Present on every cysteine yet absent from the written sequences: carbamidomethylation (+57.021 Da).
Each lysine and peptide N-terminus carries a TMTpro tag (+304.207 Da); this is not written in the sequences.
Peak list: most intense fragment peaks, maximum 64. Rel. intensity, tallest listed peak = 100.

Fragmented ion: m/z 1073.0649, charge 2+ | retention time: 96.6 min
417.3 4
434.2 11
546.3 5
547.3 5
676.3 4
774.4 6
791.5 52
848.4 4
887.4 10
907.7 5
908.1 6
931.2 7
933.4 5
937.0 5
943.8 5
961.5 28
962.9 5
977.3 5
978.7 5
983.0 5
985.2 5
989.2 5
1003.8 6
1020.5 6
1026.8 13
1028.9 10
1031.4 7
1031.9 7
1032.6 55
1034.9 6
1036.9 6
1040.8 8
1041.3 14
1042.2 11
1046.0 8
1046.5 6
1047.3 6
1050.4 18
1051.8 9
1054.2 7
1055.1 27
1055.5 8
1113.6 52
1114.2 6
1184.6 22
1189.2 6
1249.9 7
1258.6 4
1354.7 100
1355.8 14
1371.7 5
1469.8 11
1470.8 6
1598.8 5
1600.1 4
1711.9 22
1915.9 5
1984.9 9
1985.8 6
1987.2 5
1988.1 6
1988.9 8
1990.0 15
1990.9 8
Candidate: ELEDGLAPELVEELER [0.99]
Molecular formula: C87[13C]7H154N20[15N]2O34; Precursor mass error: -1.0 ppm; Share of listed intensity explained: 57%; Backbone bonds with an ion: 12 of 15; Protein match: Bacterial proteasome activator (KY5_4128, A0A291QCA9); Protein's organism: Streptomyces formicae; Precursor neutral mass: 2144.115 Da; Order not shown by the fragments: P8-E9, L14-R16
Interpreted peaks:
1354.7 y12
1032.6 b7
791.5 b4
1113.6 y9
961.5 b6
1184.6 y10
1711.9 y15
1355.8 y12+i
434.2 b1
1469.8 y13
887.4 y7
1470.8 b11
774.4 y6
1598.8 y14
933.4 a6
1371.7 b10
546.3 y4
547.3 b2
417.3 y3
676.3 b3
848.4 b5
1258.6 b9

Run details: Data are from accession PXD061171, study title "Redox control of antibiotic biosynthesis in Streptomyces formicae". The sample was taken from Streptomyces formicae. Sample details: material: whole-cell biomass; medium: SFM agar; time: 5 days growth. The peptides result from digestion with trypsin. Mass spectrometer Orbitrap Eclipse, fragmentation CID. Fragment m/z values are accurate only to about 0.5.